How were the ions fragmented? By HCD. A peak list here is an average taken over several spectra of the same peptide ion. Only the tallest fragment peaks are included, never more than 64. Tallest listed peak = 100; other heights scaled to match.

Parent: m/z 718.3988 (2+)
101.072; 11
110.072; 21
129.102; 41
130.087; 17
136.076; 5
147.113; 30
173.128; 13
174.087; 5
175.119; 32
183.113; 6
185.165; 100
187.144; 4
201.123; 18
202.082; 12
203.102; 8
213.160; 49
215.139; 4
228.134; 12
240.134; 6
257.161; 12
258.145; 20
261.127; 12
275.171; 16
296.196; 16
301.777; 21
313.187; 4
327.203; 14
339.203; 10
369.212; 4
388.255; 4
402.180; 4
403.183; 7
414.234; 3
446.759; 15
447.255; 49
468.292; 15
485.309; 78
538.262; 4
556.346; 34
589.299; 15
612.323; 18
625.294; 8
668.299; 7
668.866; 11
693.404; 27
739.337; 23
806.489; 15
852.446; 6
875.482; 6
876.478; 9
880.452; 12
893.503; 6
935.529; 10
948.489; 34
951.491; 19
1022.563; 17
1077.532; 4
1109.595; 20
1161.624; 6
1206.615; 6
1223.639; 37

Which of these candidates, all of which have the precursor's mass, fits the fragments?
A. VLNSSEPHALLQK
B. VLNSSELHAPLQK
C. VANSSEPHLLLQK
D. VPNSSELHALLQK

Answer: B, VLNSSELHAPLQK.

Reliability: secure
Identified fragments:
mz,ion
101.072,immonium Q
110.072,immonium H
129.102,y1-H2O
130.087,y1-NH3
147.113,y1
174.087,NS-CO internal
185.165,a2
202.082,NS internal
213.160,b2
228.134,LN internal
257.161,y2-H2O
258.145,y2-NH3
275.171,y2
327.203,b3
339.203,PLQ internal
388.255,y3
414.234,b4
485.309,y4
556.346,y5
612.323,y11 2+
668.866,y12 2+
693.404,y6
806.489,y7
852.446,a8
880.452,b8
935.529,y8
951.491,b9
1022.563,y9
1109.595,y10
1161.624,b11
1206.615,y11-NH3
1223.639,y11